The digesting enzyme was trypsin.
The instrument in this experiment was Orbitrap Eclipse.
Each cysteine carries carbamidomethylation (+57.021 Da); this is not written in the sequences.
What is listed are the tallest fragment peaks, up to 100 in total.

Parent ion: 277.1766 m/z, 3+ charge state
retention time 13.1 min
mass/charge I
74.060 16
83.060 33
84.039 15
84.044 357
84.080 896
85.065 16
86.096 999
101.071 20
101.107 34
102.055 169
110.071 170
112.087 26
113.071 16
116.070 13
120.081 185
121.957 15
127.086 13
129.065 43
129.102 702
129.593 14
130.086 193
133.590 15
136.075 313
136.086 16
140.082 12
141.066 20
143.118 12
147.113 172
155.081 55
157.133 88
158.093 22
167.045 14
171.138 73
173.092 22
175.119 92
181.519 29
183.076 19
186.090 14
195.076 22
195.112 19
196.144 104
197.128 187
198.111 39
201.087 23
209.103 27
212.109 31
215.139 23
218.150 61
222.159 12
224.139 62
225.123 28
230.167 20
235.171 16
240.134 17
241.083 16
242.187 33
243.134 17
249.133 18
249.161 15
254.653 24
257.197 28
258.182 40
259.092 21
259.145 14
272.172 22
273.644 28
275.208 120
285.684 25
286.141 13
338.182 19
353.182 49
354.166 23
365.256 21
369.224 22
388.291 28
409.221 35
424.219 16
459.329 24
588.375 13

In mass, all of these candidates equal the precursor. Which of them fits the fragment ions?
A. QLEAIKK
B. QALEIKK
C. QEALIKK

Which one? A, QLEAIKK. Matched ions (b and y): 7 for A, 4 for B and 4 for C.

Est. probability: 99%
Fragment assignments: 74.06 = y1^2, 84.04 = immonium E-H2O, 84.08 = immonium K-NH3, 86.10 = immonium L/I, 101.07 = a1, 101.11 = immonium K, 102.06 = immonium E, 129.10 = y1-H2O, 129.59 = y2-NH3^2, 130.09 = y1-NH3, 147.11 = y1, 224.14 = b2-H2O, 225.12 = b2-NH3, 230.17 = y4^2, 257.20 = y2-H2O, 258.18 = y2-NH3, 275.21 = y2, 285.68 = y5-H2O^2, 353.18 = b3-H2O, 354.17 = b3-NH3, 388.29 = y3, 424.22 = b4-H2O, 459.33 = y4, 588.38 = y5